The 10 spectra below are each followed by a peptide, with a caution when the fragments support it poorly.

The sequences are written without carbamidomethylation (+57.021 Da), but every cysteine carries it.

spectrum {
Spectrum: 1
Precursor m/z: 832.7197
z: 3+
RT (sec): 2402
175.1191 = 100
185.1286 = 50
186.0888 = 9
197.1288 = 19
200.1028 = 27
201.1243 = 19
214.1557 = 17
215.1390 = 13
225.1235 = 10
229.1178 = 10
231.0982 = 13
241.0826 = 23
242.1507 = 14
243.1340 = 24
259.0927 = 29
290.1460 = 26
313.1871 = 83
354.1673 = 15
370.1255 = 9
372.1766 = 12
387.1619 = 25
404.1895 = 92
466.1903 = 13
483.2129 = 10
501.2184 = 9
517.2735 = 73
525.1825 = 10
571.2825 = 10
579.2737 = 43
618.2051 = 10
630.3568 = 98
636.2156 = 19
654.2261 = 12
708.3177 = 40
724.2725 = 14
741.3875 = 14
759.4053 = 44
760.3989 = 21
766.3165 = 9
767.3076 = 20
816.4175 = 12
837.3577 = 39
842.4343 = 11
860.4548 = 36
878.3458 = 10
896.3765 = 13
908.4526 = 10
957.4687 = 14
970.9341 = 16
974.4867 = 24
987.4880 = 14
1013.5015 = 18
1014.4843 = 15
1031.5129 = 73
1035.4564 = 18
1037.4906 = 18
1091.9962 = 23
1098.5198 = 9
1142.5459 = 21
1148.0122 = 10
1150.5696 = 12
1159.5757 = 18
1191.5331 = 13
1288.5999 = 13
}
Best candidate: IAQLEEELEEEQGNTELINDR and an aluminium ion in place of three protons (+23.958 Da), position not fixed by the fragments
How sure: 90%
Measured neutral mass: 2495.137 Da
Ions assigned: 175.1191: y1 | 630.3568: y5 | 404.1895: y3 | 313.1871: b3 | 517.2735: y4 | 1031.5129: y9 | 185.1286: b2 | 759.4053: y6 | 579.2737: b5 | 708.3177: b6 | 837.3577: b7 | 860.4548: y7 | 259.0927: int. EE | 200.1028: int. AQ | 290.1460: y2 | 387.1619: y3-NH3 | 974.4867: y8 | 243.1340: int. EL | 241.0826: int. EE-H2O | 1142.5459: y10-NH3 | 1013.5015: y9-H2O | 1159.5757: y10 | 214.1557: int. QL-CO | 1014.4843: y9-NH3 | 354.1673: int. EEL-H2O | 741.3875: y6-H2O | 957.4687: y8-NH3 | 242.1507: int. QL | 215.1390: int. EL-CO | 231.0982: int. TE | 466.1903: int. AQLE[+23.9581] | 372.1766: int. EEL | 842.4343: y7-H2O | 225.1235: int. EL-H2O | 571.2825: y10-H2O 2+ | 501.2184: int. EELE | 186.0888: int. QG

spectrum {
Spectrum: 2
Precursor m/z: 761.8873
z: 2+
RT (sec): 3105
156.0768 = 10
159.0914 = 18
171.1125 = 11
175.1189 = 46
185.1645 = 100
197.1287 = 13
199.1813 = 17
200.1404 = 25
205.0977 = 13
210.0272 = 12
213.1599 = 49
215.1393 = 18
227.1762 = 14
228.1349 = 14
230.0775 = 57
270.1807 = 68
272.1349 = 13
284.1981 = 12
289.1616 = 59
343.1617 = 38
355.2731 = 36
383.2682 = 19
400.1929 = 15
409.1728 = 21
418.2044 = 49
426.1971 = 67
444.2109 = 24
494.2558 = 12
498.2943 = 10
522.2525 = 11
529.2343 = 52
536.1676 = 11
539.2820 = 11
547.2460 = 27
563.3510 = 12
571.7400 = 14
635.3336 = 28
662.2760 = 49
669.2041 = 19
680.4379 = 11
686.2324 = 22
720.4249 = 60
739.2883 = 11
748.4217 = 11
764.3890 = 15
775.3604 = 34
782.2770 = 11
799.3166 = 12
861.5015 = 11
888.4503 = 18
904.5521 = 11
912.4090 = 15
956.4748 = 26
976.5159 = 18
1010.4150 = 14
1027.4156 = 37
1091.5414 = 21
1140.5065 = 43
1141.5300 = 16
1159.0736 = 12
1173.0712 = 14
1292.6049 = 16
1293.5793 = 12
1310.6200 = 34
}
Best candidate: LVGILDILDEENR, carrying an aluminium ion in place of three protons (+23.958 Da) at an undetermined site
How sure: 90%
Measured neutral mass: 1521.760 Da
Ions assigned: 185.1645: a2 | 270.1807: b3 | 720.4249: a7 | 289.1616: y2 | 529.2343: y4-H2O | 213.1599: b2 | 662.2760: y5 | 418.2044: y3 | 175.1189: y1 | 1140.5065: y9 | 1027.4156: y8 | 355.2731: a4 | 1310.6200: y11 | 775.3604: y6 | 635.3336: b6 | 547.2460: y4 | 383.2682: b4 | 976.5159: b9 | 888.4503: y7 | 199.1813: int. IL-CO | 1292.6049: y11-H2O | 400.1929: y3-H2O | 1010.4150: y8-NH3 | 227.1762: int. IL | 272.1349: y2-NH3 | 284.1981: int. GIL | 1293.5793: y11-NH3 | 861.5015: b8 | 171.1125: int. GI | 748.4217: b7

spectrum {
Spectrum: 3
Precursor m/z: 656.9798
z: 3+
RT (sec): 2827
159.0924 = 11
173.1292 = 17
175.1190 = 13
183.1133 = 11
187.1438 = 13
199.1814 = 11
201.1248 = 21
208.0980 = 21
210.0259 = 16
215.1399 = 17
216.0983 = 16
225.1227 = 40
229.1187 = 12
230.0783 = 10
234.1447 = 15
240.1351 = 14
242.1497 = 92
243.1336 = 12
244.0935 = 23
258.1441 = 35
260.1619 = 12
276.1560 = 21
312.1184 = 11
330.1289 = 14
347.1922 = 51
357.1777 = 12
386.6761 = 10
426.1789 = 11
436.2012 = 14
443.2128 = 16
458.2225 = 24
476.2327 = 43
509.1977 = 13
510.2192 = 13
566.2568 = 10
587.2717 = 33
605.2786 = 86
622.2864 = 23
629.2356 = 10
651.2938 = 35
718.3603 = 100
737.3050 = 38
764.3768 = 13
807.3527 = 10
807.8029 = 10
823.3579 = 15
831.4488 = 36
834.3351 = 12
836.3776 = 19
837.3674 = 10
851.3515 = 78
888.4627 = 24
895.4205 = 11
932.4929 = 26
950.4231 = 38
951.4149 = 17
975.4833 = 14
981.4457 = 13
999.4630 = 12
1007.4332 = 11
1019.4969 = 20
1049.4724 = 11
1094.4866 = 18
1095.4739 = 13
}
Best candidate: LQNELDNVSTLLEEAEK plus an aluminium ion in place of three protons (+23.958 Da), site not determined
How sure: 90%
Measured neutral mass: 1967.918 Da
Ions assigned: 718.3603: y6 | 242.1497: b2 | 605.2786: y5 | 851.3515: b7 | 347.1922: y3 | 476.2327: y4 | 225.1227: b2-NH3 | 950.4231: b8 | 737.3050: b6 | 831.4488: y7 | 258.1441: y2-H2O | 587.2717: y5-H2O | 932.4929: y8 | 458.2225: y4-H2O | 622.2864: b5 | 276.1560: y2 | 201.1248: int. LD-CO | 215.1399: int. TL | 443.2128: int. LEEA | 823.3579: a7 | 330.1289: int. EEA | 509.1977: b4 | 187.1438: int. TL-CO | 243.1336: int. LE | 229.1187: int. LD | 834.3351: b7-NH3 | 312.1184: int. EEA-H2O | 230.0783: int. DN

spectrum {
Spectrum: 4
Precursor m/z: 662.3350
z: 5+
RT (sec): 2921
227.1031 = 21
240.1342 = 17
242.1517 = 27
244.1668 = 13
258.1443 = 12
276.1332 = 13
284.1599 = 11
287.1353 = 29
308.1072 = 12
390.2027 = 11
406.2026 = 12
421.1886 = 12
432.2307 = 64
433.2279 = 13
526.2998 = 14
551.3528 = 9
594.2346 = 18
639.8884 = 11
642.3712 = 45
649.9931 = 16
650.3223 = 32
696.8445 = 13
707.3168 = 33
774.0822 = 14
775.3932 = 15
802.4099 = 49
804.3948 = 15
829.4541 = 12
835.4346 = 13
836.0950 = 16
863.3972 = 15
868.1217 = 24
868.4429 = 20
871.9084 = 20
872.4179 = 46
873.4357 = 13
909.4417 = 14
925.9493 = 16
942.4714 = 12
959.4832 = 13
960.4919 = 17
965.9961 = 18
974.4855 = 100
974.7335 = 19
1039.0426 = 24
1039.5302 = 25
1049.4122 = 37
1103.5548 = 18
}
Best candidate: TGQFCLPVSLEKPPQAYSVLSPEVPLPGMK plus a calcium ion in place of two protons (+37.947 Da), site not determined
How sure: 40%
Measured neutral mass: 3306.639 Da
Ions assigned: 974.4855: y18 2+ | 432.2307: y4 | 802.4099: y22 3+ | 642.3712: y6 | 707.3168: b6 | 287.1353: b3 | 868.4429: b16-H2O 2+ | 1103.5548: b10 | 594.2346: b5 | 240.1342: int. EK-H2O | 925.9493: y17 2+ | 804.3948: y15-H2O 2+ | 276.1332: int. QF | 835.4346: y23 3+ | 308.1072: int. FC | 421.1886: int. FCL | 258.1443: int. EK | 284.1599: int. PVS

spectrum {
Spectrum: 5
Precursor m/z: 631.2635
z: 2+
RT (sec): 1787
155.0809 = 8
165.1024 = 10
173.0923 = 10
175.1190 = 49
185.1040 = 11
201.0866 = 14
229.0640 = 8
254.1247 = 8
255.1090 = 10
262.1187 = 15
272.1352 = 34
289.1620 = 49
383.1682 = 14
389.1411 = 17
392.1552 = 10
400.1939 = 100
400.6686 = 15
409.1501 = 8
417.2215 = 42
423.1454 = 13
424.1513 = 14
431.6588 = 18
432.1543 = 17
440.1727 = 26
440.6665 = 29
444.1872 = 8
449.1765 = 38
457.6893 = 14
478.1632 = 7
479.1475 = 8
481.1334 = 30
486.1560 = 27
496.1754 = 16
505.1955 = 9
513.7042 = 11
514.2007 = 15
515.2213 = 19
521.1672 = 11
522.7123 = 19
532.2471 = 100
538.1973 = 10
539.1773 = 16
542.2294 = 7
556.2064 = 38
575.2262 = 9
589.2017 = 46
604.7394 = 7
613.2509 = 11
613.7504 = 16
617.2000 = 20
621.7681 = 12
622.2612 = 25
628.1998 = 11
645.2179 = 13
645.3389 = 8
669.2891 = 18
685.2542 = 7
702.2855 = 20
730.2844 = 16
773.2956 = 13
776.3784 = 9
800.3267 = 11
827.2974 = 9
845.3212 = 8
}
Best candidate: unassigned
Measured neutral mass: 1260.512 Da

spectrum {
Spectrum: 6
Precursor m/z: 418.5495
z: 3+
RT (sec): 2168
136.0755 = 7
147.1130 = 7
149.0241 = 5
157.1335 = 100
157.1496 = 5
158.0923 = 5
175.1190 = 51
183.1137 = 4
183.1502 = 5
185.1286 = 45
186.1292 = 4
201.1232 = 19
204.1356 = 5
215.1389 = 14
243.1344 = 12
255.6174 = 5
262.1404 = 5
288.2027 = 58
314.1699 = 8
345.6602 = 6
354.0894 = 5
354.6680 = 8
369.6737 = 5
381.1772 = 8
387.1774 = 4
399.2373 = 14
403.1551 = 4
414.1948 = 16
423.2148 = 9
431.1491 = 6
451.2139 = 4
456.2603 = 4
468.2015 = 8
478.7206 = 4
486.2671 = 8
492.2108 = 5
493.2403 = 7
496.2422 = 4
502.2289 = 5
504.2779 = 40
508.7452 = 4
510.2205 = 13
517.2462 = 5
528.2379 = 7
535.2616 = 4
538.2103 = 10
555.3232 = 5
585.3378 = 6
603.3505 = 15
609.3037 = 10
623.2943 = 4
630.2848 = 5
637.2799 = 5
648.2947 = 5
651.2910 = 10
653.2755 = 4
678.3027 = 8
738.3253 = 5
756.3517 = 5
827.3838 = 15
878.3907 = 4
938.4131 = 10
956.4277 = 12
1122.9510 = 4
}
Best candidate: LALEAEVSELR + an aluminium ion in place of three protons (+23.958 Da) (site open)
How sure: 90%
Measured neutral mass: 1252.627 Da
Ions assigned: 157.1335: a2 | 288.2027: y2 | 175.1190: y1 | 185.1286: b2 | 504.2779: y4 | 414.1948: y7 2+ | 827.3838: y7 | 603.3505: y5 | 399.2373: y3-H2O | 215.1389: int. LE-CO | 243.1344: int. LE | 956.4277: y8 | 938.4131: y8-H2O | 651.2910: b6 | 486.2671: y4-H2O | 314.1699: int. ALE | 585.3378: y5-H2O | 369.6737: y6-H2O 2+ | 354.0894: int. EAE[+23.9581] | 158.0923: y1-NH3 | 756.3517: y6 | 535.2616: y9 2+ | 623.2943: a6 | 478.7206: y8 2+

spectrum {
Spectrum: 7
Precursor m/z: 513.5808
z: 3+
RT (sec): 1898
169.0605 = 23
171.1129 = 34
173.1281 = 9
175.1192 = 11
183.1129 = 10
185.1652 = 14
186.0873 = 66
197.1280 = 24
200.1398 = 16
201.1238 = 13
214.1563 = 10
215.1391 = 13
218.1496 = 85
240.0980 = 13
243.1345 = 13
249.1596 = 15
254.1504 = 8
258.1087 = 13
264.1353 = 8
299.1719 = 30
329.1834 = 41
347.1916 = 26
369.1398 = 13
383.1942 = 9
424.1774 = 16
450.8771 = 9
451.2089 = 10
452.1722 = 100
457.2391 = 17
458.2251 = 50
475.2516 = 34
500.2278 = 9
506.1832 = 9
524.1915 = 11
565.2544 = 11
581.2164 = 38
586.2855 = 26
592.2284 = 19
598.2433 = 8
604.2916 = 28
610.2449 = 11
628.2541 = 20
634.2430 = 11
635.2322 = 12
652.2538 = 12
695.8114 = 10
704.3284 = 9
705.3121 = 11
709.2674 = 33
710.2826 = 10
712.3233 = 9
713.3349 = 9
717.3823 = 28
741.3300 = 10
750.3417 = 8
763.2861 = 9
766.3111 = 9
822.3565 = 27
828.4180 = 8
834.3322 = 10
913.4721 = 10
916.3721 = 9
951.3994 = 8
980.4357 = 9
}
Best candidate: IGQLEEQLEQEAK, carrying an aluminium ion in place of three protons (+23.958 Da) at an undetermined site
How sure: 90%
Measured neutral mass: 1537.721 Da
Ions assigned: 452.1722: int. GQLE[+23.9581] | 218.1496: y2 | 458.2251: y4-NH3 | 329.1834: y3-H2O | 475.2516: y4 | 171.1129: b2 | 299.1719: b3 | 717.3823: y6 | 604.2916: y5 | 822.3565: b7 | 586.2855: y5-H2O | 347.1916: y3 | 457.2391: y4-H2O | 200.1398: y2-H2O | 201.1238: y2-NH3 | 524.1915: int. QLE[+23.9581]E | 565.2544: b5 | 713.3349: y12 2+ | 704.3284: y12-H2O 2+ | 828.4180: y7-NH3

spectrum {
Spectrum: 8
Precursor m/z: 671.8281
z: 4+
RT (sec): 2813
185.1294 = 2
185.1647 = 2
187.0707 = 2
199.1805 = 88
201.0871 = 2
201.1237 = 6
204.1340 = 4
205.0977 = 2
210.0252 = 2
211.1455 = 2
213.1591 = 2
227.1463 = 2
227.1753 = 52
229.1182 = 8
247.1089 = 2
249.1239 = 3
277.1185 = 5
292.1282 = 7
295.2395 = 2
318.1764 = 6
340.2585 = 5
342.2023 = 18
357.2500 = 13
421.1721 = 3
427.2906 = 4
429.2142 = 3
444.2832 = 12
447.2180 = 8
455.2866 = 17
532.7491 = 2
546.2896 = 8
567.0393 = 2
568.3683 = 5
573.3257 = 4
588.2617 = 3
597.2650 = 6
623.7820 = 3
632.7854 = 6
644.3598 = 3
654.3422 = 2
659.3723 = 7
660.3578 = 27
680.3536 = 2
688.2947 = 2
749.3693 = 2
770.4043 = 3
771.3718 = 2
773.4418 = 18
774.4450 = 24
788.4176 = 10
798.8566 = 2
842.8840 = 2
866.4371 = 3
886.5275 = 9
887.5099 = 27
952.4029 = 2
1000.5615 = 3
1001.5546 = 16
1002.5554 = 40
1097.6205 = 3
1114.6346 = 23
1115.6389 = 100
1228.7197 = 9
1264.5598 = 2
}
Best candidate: SGFEPASLKEEVGEEAIVELVENGK with an aluminium ion in place of three protons (+23.958 Da); the site is not settled
How sure: 40%
Measured neutral mass: 2683.283 Da
Ions assigned: 788.4176: y7 | 447.2180: y4 | 546.2896: y5 | 659.3723: y6 | 292.1282: b3 | 318.1764: y3 | 204.1340: y2 | 429.2142: y4-H2O | 421.1721: b4 | 770.4043: y7-H2O | 866.4371: y24 3+ | 1000.5615: y9 | 771.3718: b8-H2O | 842.8840: b16 2+

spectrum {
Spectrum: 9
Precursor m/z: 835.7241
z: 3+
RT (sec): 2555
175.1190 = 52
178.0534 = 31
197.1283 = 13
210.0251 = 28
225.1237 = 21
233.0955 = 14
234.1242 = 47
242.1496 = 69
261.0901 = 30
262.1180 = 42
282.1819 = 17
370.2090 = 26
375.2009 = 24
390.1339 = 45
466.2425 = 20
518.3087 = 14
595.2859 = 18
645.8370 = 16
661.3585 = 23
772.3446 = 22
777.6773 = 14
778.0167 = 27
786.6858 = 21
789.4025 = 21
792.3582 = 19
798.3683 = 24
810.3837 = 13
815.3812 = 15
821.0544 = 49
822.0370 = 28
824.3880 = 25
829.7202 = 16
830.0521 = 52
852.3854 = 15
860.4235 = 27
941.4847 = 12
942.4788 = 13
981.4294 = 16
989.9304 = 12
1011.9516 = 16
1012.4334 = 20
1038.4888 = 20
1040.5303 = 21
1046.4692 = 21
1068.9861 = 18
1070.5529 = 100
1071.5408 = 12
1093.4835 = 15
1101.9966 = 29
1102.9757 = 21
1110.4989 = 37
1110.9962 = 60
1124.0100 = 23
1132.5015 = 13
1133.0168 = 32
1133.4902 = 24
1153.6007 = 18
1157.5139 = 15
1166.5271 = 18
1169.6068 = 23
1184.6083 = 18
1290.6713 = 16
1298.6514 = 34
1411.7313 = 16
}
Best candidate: LQQLFNHTMFILEQEEYQR with a potassium ion in place of a proton (+37.956 Da) (unlocalised)
How sure: 40%
Measured neutral mass: 2504.150 Da
Ions assigned: 242.1496: b2 | 830.0521: p-NH3 3+ | 175.1190: y1 | 1101.9966: b17 2+ | 370.2090: b3 | 375.2009: int. LFN | 1124.0100: y17-NH3 2+ | 225.1237: b2-NH3 | 466.2425: y3 | 595.2859: y4 | 1011.9516: y15 2+ | 829.7202: p-H2O 3+ | 1157.5139: b18-NH3 2+ | 852.3854: y6 | 1093.4835: b17-NH3 2+ | 1132.5015: y17 2+

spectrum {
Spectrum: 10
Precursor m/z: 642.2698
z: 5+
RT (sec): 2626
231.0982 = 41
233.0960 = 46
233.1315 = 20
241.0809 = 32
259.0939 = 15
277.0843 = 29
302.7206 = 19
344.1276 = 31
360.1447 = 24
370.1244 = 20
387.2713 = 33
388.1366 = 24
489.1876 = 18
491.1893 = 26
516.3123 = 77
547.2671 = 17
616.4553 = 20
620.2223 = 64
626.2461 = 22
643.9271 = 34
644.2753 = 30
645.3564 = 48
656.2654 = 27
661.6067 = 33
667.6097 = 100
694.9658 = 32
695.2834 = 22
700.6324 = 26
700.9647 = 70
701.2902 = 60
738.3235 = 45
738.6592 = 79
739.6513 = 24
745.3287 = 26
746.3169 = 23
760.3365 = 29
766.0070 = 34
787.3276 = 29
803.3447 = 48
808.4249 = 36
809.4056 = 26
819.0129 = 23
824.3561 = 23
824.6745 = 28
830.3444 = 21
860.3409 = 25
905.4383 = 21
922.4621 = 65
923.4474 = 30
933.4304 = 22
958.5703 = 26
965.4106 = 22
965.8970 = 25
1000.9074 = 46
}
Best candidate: MTEEEVEM[+15.9949]LVAGHEDSNGCINYEELVR with a calcium ion in place of two protons (+37.947 Da) (unlocalised)
How sure: 90%
Measured neutral mass: 3206.313 Da
Ions assigned: 667.6097: y17 3+ | 738.6592: y19 3+ isotope | 516.3123: y4 | 922.4621: y7 | 620.2223: b5 | 701.2902: b6-H2O | 645.3564: y5 | 233.0960: b2 | 1000.9074: y17 2+ | 738.3235: y19 3+ | 231.0982: int. TE | 808.4249: y6 | 643.9271: y16 3+ | 387.2713: y3 | 241.0809: int. EE-H2O | 344.1276: b3-H2O | 277.0843: int. EM[+15.9949] | 787.3276: y20 3+ | 491.1893: b4 | 700.6324: y18 3+ | 388.1366: int. EEE | 830.3444: y21 3+ | 905.4383: y7-NH3 | 370.1244: int. EEE-H2O | 259.0939: int. EE

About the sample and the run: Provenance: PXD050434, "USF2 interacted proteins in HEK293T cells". The material is from Homo sapiens. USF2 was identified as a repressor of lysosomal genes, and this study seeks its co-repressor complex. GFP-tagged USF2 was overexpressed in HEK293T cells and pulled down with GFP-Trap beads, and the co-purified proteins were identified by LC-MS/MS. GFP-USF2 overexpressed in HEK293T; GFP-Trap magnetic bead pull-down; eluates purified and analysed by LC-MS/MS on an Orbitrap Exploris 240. Experimental condition: strain: HEK293T; material: cells; genotype: overexpression of GFP-USF2; treatment: GFP-Trap pull-down (bait GFP-USF2); extract: GFP-Trap eluate. Proteolysis: trypsin. MS instrument: Orbitrap Exploris 240 | fragmentation: HCD.